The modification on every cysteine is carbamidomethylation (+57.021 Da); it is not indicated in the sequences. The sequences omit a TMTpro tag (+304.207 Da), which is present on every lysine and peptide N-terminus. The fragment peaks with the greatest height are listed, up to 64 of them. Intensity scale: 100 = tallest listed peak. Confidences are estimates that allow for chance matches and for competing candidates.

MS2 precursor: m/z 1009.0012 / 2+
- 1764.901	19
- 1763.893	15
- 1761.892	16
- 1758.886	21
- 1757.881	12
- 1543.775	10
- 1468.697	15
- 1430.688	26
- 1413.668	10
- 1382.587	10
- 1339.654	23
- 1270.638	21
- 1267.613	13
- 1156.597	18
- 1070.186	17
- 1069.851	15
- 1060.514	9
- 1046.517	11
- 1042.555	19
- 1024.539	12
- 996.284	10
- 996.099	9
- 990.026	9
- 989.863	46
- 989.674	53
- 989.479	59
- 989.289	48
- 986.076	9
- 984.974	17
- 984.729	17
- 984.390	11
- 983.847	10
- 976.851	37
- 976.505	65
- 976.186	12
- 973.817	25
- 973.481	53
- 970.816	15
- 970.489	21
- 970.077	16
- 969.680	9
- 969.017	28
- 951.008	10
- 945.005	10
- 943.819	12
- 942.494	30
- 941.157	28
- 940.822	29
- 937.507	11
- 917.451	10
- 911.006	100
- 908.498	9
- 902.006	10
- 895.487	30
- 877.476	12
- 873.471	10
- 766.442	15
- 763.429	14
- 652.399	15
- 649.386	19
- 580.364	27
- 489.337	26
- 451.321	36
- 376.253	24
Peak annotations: 451.321 = y1, 580.364 = y2, 376.253 = b1, 489.337 = b2, 652.399 = b3, 766.442 = b4, 895.487 = b5, 1042.555 = b6, 1156.597 = b7, 1270.638 = b8, 649.386 = y3-H3PO4, 763.429 = y4-H3PO4, 1430.688 = y9-H3PO4, 1543.775 = y10-H3PO4, 877.476 = b5-H2O, 1024.539 = b6-H2O, 1339.654 = b9-H3PO4, 1468.697 = b10-H3PO4
Putative IDs:
1. AIYNEFNNS[+79.9663]EK | 99%
Elemental formula: C74[13C]14H136N17[15N]4O30P; Explained intensity: 26%; Bond coverage: 10 of 10; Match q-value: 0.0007; Measured neutral mass: 2015.988 Da; Stretches of unproven order: none

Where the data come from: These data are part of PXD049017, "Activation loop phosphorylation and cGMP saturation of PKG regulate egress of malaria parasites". Species sampled: Plasmodium falciparum 3D7. Saponin-lysed schizonts, urea extraction, LysC/trypsin digestion, TMTpro 18-plex labelling, SMOAC (TiO2 and Fe-NTA) phosphopeptide enrichment, high-pH reversed-phase fractionation; nanoLC on 50 cm EASY-Spray column, Orbitrap DDA with HCD MS2 and SPS MS3. Recorded for this sample: strain: 3D7; material: schizonts; treatment: compound 2 for 2 h then washout for 15 min; extract: phosphopeptides (SMOAC TiO2 and Fe-NTA), high pH reversed-phase fraction; tmt mix: PKG-GFP control, pkg T695A and pkg T695E lines (rapamycin treated), 3 biological x 2 technical replicates; fraction: 4. The protease here was trypsin. Mass spectrometer Orbitrap Eclipse, fragmentation CID.